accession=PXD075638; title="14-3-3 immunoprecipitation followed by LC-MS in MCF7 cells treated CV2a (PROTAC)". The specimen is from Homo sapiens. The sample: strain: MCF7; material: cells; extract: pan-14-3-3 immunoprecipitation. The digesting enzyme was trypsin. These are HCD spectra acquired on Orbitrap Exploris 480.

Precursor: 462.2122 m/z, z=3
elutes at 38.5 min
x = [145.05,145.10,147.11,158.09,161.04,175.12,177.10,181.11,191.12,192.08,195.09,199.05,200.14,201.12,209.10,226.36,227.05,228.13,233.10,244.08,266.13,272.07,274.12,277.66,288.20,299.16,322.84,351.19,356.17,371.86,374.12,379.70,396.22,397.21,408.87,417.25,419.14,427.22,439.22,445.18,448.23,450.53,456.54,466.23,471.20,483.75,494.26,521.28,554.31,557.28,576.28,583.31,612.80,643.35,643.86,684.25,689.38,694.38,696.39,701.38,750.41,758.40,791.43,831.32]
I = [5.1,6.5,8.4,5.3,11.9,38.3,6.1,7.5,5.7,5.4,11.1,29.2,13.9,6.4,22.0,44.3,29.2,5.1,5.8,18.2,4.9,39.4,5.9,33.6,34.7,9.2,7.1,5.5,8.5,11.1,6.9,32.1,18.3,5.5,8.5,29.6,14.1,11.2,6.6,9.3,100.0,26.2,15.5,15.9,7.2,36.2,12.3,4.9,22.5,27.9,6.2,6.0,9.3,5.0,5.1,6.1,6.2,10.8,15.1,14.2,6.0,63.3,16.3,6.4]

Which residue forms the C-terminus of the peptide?
Residue: arginine (R).

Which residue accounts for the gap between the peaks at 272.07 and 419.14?
That is a gap of 147.07, so it matches phenylalanine (F) (residue mass 147.07).

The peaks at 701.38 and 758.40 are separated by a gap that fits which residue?
The spacing of 57.02 matches glycine (G), whose residue mass is 57.02.

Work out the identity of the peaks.
mz,ion
448.23,y(7)^2
758.40,y(6)
272.07,b(2)
175.12,y(1)
483.75,y(8)^2
288.20,y(2)
277.66,y(4)^2
379.70,y(6)^2
417.25,y(3)
557.28,y(9)^2
554.31,y(4)
209.10,int(AH)
244.08,a(2)
456.54,parent-NH3^3
701.38,y(5)
419.14,b(3)
195.09,int(HG)
371.86,y(9)^3
612.80,y(10)^2
356.17,int(FAH)
408.87,y(10)^3
181.11,int(AH-CO)
471.20,int(GFHE)
322.84,y(8)^3
439.22,y(7)-H2O^2
831.32,b(7)
351.19,y(5)^2
158.09,y(1)-NH3
266.13,int(AHG)

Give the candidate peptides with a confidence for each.
C(cam)Q(-nh3)FAHGFHELR (90%)